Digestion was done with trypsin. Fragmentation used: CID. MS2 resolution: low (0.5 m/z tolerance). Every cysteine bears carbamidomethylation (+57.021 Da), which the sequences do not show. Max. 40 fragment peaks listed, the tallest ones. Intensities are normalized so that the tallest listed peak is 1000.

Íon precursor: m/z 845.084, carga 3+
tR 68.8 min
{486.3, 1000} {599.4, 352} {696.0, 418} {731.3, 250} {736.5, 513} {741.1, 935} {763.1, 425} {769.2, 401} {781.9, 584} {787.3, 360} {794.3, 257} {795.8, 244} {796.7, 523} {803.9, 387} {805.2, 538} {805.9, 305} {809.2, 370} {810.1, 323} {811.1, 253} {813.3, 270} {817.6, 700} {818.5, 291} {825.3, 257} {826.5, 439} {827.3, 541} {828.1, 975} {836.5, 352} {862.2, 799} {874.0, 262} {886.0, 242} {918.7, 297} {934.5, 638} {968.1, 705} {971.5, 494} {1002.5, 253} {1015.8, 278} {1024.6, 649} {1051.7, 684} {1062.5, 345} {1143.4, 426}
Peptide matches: {"AGDSTPEELATATQVQGDYLPITR": 0.90}
Calculated mass: 2532.2344 Da
Bonds covered: 10 of 23
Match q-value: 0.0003
Measured neutral mass: 2532.230 Da
Order not shown by the fragments: A1-T5, P6-E8, T13-V15, G17-Y19, P21-R24
Fragment annotation: y4 486.3, y5 599.4, y8 934.5, y9 1062.5, y12(2+) 696.0, y13(2+) 731.3, y14(2+) 781.9, y15(2+) 817.6, y16(2+) 874.0, y19(2+) 1051.7, b8 787.3, b10 971.5, b12 1143.4, b15(2+) 736.5, b19(2+) 968.1, b20(2+) 1024.6